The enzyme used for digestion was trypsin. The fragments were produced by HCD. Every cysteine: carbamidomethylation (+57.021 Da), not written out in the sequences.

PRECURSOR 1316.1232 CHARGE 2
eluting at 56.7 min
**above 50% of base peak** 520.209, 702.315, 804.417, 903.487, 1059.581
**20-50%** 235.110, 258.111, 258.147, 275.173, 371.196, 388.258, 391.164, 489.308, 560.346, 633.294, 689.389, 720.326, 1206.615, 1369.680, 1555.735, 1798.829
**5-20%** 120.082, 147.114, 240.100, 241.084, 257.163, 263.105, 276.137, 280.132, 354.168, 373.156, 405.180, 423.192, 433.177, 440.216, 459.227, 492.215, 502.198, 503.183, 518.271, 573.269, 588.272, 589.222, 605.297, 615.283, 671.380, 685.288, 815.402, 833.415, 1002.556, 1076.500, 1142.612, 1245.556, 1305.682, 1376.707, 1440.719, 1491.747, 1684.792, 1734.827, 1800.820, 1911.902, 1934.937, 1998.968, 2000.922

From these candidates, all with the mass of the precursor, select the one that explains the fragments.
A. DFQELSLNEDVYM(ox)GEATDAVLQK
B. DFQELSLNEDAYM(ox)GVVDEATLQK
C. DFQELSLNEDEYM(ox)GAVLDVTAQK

DFQELSLNEDAYM(ox)GVVDEATLQK (B).

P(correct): 0.99
What each peak is:
m/z 120.082: imm F
m/z 147.114: y1
m/z 235.110: a2
m/z 240.100: int. QE-18
m/z 257.163: y2-18
m/z 258.111: int. QE
m/z 258.147: y2-17
m/z 263.105: b2
m/z 275.173: y2
m/z 276.137: int. FQ
m/z 371.196: int. QEL
m/z 373.156: b3-18
m/z 388.258: y3
m/z 391.164: b3
m/z 405.180: int. FQE
m/z 489.308: y4
m/z 492.215: a4
m/z 502.198: b4-18
m/z 503.183: b4-17
m/z 520.209: b4
m/z 560.346: y5
m/z 605.297: a5
m/z 615.283: b5-18
m/z 633.294: b5
m/z 671.380: y6-18
m/z 689.389: y6
m/z 702.315: b6-18
m/z 720.326: b6
m/z 804.417: y7
m/z 815.402: b7-18
m/z 833.415: b7
m/z 903.487: y8
m/z 1002.556: y9
m/z 1059.581: y10
m/z 1076.500: b9
m/z 1142.612: y11-64
m/z 1206.615: y11
m/z 1305.682: y12-64
m/z 1369.680: y12
m/z 1440.719: y13
m/z 1491.747: y14-64
m/z 1555.735: y14
m/z 1684.792: y15
m/z 1734.827: y16-64
m/z 1798.829: y16
m/z 1911.902: y17
m/z 1998.968: y18